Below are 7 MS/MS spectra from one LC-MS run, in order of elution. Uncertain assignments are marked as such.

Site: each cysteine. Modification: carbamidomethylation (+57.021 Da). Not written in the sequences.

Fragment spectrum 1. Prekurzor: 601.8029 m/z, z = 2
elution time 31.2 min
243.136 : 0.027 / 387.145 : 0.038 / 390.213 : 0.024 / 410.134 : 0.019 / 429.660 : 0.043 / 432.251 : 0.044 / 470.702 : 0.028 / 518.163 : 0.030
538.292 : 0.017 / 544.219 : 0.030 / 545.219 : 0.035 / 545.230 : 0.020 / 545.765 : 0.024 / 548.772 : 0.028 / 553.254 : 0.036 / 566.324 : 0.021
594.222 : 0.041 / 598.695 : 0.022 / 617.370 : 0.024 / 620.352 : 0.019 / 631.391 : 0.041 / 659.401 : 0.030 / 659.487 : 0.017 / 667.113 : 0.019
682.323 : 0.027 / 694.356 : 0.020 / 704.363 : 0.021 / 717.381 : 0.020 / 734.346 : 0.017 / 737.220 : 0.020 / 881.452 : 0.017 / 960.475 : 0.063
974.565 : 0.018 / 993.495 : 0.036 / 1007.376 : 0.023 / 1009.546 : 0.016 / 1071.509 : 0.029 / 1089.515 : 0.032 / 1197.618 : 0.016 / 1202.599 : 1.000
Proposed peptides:
- IEFLRPGY[Phospho]K	90%
Modified residues: phosphorylation on Y8
Chemical formula: C54H84N13O16P
Measured neutral mass: 1201.591 Da
Annotated peaks: 243.136 b2 | 544.219 y4 | 659.401 b5 | 960.475 y7 | 1071.509 y8-18 | 1089.515 y8 | 1202.599 prec

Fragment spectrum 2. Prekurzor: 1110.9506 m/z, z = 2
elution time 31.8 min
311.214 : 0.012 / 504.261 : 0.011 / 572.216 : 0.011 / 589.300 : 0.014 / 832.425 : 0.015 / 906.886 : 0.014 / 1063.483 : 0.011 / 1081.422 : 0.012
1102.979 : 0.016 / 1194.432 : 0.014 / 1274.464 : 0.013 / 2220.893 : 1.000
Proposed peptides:
- KAEDLFQDAY[Phospho]Y[Phospho]QSPETR	30%
- KAEDLFQDAY[Phospho]YQS[Phospho]PETR	10%
- KAEDLFQDAYY[Phospho]QS[Phospho]PETR	10%
- something else	50%
Measured neutral mass: 2219.887 Da
Annotated peaks for the leading candidate: 589.300 y5 | 832.425 b7 | 1274.464 y9 | 2220.893 prec

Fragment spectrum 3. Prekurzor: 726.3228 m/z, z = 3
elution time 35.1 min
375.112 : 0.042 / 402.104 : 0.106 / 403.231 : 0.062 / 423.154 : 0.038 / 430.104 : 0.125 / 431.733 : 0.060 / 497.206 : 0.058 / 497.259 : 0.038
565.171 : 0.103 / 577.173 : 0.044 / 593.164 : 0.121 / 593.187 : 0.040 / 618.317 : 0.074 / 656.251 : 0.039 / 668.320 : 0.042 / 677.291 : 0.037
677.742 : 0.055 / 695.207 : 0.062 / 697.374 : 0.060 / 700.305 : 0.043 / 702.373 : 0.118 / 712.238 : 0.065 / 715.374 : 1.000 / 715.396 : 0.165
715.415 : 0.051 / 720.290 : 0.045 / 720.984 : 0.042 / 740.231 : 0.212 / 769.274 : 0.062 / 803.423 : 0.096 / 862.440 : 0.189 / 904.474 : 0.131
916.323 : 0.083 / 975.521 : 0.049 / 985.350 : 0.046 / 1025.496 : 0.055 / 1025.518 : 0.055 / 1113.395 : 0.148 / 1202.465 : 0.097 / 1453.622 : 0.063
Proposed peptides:
- GPNAAY[Phospho]DFSQAATTGELAANK	90%
Modified residues: phosphorylation on Y6
Chemical formula: C90H138N25O36P
Measured neutral mass: 2175.947 Da
Annotated peaks: 403.231 y4 | 430.104 int AY[Phospho]D | 577.173 int AY[Phospho]DF | 593.164 int Y[Phospho]DFS | 702.373 y7 | 712.238 int PNAAY[Phospho]D | 803.423 y8 | 904.474 y9 | 916.323 b8 | 975.521 y10 | 985.350 b9-18 | 1113.395 b10-18 | 1202.465 b11

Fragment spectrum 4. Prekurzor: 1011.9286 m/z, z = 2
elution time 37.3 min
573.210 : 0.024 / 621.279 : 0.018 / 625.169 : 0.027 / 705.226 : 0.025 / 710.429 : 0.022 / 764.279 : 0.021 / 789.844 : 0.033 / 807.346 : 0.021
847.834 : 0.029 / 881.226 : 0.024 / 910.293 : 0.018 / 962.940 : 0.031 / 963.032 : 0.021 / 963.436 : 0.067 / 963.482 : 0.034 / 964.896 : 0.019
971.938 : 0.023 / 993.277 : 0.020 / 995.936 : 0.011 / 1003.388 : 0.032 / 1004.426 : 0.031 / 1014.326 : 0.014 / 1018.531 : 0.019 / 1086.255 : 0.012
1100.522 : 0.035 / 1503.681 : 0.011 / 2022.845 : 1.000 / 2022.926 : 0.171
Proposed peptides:
- MSFEILRGS[Phospho]DGEDSASGGK	40%
- MS[Phospho]FEILRGSDGEDSASGGK	20%
- something else	40%
Measured neutral mass: 2021.843 Da
Annotated peaks for the leading candidate: 621.279 y7 | 807.346 y9 | 962.940 prec-98^2 | 963.436 prec-98^2 isotope | 2022.845 prec

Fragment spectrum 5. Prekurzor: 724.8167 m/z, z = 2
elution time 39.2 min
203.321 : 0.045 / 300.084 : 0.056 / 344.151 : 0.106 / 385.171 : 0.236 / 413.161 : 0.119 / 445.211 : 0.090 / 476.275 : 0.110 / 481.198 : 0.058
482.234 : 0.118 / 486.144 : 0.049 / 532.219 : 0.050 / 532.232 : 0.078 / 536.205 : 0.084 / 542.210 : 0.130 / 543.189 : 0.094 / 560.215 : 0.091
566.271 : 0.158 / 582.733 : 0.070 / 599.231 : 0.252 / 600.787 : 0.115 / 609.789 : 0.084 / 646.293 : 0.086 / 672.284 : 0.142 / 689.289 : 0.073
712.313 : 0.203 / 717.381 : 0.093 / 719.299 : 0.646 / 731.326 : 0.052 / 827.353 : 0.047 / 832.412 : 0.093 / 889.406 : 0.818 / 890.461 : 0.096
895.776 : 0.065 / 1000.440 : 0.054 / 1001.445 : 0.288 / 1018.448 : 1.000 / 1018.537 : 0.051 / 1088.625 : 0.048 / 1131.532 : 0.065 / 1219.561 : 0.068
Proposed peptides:
- DDSIEGIY[Phospho]DTLK	99%
Modified residues: phosphorylation on Y8
Chemical formula: C59H94N13O27P
Measured neutral mass: 1447.619 Da
Annotated peaks: 300.084 b3-18 | 413.161 b4-18 | 445.211 y7^2 | 476.275 y4 | 542.210 b5-18 | 560.215 b5 | 566.271 y9^2 | 599.231 b6-18 | 600.787 y10-18^2 | 609.789 y10^2 | 712.313 b7-18 | 719.299 y5 | 889.406 y7 | 1000.440 y8-18 | 1018.448 y8 | 1131.532 y9

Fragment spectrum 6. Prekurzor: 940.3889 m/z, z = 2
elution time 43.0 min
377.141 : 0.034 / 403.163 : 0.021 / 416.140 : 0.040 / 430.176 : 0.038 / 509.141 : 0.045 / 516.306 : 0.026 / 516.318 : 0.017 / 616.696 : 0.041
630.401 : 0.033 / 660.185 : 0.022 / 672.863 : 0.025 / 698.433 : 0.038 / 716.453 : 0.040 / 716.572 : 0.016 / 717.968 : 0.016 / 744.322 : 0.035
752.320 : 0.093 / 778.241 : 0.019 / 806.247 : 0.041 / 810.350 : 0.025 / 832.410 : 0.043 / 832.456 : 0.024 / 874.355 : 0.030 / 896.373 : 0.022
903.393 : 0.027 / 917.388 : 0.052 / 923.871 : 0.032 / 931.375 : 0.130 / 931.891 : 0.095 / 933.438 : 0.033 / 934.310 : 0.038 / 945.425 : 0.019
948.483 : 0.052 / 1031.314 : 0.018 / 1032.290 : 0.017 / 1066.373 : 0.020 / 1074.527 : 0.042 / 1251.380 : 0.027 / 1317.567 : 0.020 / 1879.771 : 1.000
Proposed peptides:
- GGFDGEY[Phospho]QDDSLDLLR	90%
Modified residues: phosphorylation on Y7
Chemical formula: C77H115N20O33P
Measured neutral mass: 1878.763 Da
Annotated peaks: 377.141 b4 | 516.318 y4 | 698.433 y6-18 | 752.320 y12^2 | 778.241 a7 | 806.247 b7 | 874.355 y14-18^2 | 931.375 prec-18^2 | 931.891 prec-17^2 | 934.310 b8 | 1031.314 b9-18 | 1032.290 b9-17 | 1074.527 y9 | 1251.380 b11 | 1317.567 y10 | 1879.771 prec

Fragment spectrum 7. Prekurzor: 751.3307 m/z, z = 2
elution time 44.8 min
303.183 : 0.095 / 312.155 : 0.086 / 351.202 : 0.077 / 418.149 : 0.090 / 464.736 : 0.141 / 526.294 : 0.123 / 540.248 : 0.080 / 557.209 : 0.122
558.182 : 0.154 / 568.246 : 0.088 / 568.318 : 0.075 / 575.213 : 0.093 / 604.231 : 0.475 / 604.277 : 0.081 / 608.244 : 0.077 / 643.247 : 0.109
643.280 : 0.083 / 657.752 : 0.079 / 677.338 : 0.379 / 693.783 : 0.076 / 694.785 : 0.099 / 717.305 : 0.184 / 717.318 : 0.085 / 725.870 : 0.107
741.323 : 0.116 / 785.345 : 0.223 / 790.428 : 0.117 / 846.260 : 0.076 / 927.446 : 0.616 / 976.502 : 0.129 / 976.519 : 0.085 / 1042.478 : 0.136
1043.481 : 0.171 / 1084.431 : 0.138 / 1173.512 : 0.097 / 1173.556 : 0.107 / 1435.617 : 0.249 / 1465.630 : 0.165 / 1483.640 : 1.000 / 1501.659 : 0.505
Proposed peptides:
- QAEMDPILWY[Phospho]R	99%
Modified residues: phosphorylation on Y10
Chemical formula: C65H97N16O21PS
Measured neutral mass: 1500.647 Da
Annotated peaks: 418.149 y2 | 557.209 b5-18 | 558.182 b5-17 | 575.213 b5 | 604.231 y3 | 643.280 y9-17^2 | 717.318 y4 | 785.345 b7 | 927.446 y6 | 1042.478 y7 | 1043.481 y7 isotope | 1173.512 y8 | 1501.659 prec

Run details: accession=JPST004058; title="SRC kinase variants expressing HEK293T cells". Species sampled: Homo sapiens. HEK293T cells expressing GFP-fused SRC kinase domain variants were compared with GFP-only control cells. Phosphopeptides were enriched and analysed by phosphoproteomics to study the effects of the variants. Recorded for this sample: strain: HEK293T; material: cell lysate; extract: TiO2 phosphopeptide enrichment. Enzymatic digestion was performed using trypsin.